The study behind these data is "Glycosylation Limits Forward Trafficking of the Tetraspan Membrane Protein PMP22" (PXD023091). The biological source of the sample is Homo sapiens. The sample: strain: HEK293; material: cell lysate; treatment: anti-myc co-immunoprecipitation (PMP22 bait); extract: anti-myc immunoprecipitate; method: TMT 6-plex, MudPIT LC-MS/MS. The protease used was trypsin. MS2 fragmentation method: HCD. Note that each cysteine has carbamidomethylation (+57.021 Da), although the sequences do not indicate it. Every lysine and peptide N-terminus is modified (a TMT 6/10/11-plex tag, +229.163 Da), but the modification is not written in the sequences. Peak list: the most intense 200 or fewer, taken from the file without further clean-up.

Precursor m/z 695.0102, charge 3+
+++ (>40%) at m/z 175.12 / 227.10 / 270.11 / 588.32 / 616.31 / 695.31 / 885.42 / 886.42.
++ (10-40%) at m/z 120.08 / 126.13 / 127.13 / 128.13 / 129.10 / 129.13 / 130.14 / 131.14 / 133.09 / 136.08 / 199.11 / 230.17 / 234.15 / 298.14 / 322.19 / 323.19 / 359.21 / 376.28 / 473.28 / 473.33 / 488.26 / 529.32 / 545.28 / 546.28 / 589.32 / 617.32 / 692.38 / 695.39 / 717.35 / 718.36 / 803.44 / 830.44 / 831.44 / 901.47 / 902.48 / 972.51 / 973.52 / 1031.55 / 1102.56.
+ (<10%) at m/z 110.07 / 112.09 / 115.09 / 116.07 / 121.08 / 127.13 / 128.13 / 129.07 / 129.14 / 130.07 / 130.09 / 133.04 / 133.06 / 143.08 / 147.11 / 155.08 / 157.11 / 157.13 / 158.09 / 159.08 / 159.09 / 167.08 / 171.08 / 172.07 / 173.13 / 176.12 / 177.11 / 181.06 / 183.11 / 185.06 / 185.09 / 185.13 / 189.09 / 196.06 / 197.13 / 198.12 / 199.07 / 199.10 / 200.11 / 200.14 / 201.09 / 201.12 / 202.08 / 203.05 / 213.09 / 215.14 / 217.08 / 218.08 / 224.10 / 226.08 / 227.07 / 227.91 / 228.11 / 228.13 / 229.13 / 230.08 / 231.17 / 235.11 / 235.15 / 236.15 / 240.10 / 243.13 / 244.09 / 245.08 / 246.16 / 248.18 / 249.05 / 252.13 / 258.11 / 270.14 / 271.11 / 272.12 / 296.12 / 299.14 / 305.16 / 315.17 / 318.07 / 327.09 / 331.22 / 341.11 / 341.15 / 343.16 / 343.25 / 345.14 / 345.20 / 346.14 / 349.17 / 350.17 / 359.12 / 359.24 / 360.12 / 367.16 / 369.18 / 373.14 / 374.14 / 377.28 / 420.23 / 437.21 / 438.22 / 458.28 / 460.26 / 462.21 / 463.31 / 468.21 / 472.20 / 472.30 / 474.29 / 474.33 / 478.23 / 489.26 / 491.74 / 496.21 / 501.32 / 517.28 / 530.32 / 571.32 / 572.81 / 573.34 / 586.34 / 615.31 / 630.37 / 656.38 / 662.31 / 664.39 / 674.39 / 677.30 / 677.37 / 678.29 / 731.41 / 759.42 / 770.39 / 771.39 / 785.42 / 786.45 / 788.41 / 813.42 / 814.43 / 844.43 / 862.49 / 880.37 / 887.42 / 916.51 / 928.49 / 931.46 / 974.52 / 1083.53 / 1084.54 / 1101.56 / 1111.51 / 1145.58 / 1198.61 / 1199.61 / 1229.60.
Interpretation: EEGAPGDPEAALEDNLAR
Estimated confidence: 0.99
Elemental formula: C84[13C]4H140N23[15N]O34
Theoretical neutral mass: 2082.0068 Da
Precursor error: +0.9 ppm
Explained intensity: 68%
Backbone bonds with an ion: 16 of 17
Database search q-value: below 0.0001
Protein: Mannosyl-oligosaccharide 1,2-alpha-mannosidase IA (MAN1A1, P33908)
Residues: 106-123
Precursor neutral mass: 2082.009 Da
Residues whose order the peaks leave open: P5-G6
Matched peaks:
  885.42 b7
  616.31 b4
  886.42 b7 isotope
  227.10 internal PE
  588.32 y5
  270.11 internal PGD
  175.12 y1
  130.14 reporter ion
  617.32 b4 isotope
  545.28 b3
  129.13 reporter ion
  717.35 y6
  473.28 y4
  830.44 y7
  199.11 internal PE-CO
  127.13 reporter ion
  901.47 y8
  972.51 y9
  298.14 internal PEA
  230.17 intact tag
  128.13 reporter ion
  973.52 y9 isotope
  126.13 reporter ion
  831.44 y7 isotope
  902.48 y8 isotope
  131.14 reporter ion
  589.32 y5 isotope
  359.21 b1
  718.36 y6 isotope
  488.26 b2
  546.28 b3 isotope
  1102.56 y10 isotope
  271.11 internal PGD isotope
  158.09 y1-NH3
  496.21 internal PGDPE
  228.11 internal PE isotope
  474.29 y4 isotope
  770.39 b6
  1101.56 y10
  1199.61 y11 isotope
  217.08 internal ED-CO
  227.07 internal ED-H2O
  202.08 internal DN-CO
  243.13 internal LE
  155.08 internal PG
  185.09 internal DP-CO
  230.08 internal DN
  215.14 internal LE-CO
  1198.61 y11
  115.09 internal AA-CO
  359.12 internal EDN
  157.13 internal AL-CO
  246.16 y2
  331.22 a1
  1084.54 y10-NH3
  228.13 internal NL
  887.42 b7 2nd isotope
  341.11 internal EDN-H2O
  460.26 a2
  299.14 internal PEA isotope
  771.39 b6 isotope
  229.13 y2-NH3
  369.18 internal PEAA
  350.17 y6-H2O^2+
  231.17 intact tag isotope
  213.09 internal DP
  245.08 internal ED
  127.13 reporter ion
  112.09 imm R-NH3
  200.14 internal NL-CO
  489.26 b2 isotope
  200.11 internal PE-CO isotope
  143.08 internal AA
  343.16 internal DNL
  360.12 internal EDN isotope
  129.07 internal GA
  359.24 y3
  185.13 internal AL
  1111.51 b9
  128.13 reporter ion
  272.12 internal EAA
  176.12 y1 isotope
  258.11 internal EGA
  341.15 internal APGD
  517.28 a3
  240.10 internal EGA-H2O
  129.14 reporter ion
  157.11 y1-H2O
  974.52 y9 2nd isotope
  201.09 internal EA
  367.16 internal PGDP
  472.20 internal LEDN